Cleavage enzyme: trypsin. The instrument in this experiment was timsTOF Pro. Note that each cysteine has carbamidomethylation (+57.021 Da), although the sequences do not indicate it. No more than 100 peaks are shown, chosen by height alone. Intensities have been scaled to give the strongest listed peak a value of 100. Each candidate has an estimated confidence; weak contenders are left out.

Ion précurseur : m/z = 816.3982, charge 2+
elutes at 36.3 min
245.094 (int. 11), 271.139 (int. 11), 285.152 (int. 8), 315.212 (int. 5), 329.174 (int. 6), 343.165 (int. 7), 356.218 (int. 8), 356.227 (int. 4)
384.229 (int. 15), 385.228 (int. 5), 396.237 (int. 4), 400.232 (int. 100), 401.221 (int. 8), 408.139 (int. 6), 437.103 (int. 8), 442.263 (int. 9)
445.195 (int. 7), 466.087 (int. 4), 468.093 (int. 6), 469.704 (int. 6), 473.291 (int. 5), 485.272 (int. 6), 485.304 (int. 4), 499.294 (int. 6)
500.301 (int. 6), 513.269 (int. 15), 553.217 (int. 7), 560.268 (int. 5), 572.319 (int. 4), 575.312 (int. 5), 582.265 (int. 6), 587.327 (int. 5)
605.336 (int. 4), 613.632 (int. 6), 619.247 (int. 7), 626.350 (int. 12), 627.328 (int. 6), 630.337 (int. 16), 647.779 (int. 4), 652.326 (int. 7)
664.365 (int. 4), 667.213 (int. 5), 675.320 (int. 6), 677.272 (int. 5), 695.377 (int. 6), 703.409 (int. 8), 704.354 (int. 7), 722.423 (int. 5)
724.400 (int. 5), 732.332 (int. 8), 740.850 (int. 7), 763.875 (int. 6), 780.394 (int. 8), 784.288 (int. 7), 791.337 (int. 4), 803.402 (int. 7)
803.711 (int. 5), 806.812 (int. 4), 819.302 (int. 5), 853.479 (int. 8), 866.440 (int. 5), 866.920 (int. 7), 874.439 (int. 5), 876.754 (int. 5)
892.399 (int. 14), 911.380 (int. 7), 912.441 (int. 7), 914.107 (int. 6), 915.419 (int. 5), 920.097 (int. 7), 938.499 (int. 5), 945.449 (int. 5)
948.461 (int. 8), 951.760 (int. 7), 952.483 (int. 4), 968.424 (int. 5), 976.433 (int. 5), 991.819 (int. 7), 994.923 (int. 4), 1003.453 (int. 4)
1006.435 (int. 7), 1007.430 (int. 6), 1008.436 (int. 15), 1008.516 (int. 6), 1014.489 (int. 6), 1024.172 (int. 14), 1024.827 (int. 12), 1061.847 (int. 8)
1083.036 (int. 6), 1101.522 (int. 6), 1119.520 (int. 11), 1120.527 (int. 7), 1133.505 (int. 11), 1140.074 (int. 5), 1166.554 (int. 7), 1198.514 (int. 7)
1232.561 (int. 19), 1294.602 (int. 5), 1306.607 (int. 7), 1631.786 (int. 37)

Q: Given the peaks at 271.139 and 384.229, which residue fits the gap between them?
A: A difference of 113.090 is observed; it matches leucine or isoleucine (L/I), residue mass 113.084.

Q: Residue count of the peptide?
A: 15 residues long.

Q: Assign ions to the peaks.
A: 400.232: y(3)+ | 499.294: y(4)+ | 630.337: y(5)+ | 892.399: y(7)+ | 1006.435: y(8)+ | 1119.520: y(9)+ | 560.268: y(9)++ | 271.139: b(4)+ | 384.229: b(5)+ | 513.269: b(6)+ | 626.350: b(7)+ | 1133.505: b(11)+ | 1232.561: b(12)+ | 1101.522: y(9)-H2O+ | 356.227: a(5)+ | 485.272: a(6)+ | 1631.786: prec+ | 356.218: int IEL | 1007.430: y(8)+ M+1 | 1120.527: y(9)+ M+1

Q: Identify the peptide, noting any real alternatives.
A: GGVGIELNM[+15.9949]DMVPQR - 0.98

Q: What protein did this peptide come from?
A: Phosphoribosylformylglycinamidine synthase subunit PurL (purL, Q9A5F0), residues 288 to 302.

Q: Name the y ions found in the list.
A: y3, y4, y5, y7, y8 and y9.

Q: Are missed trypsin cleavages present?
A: There are none.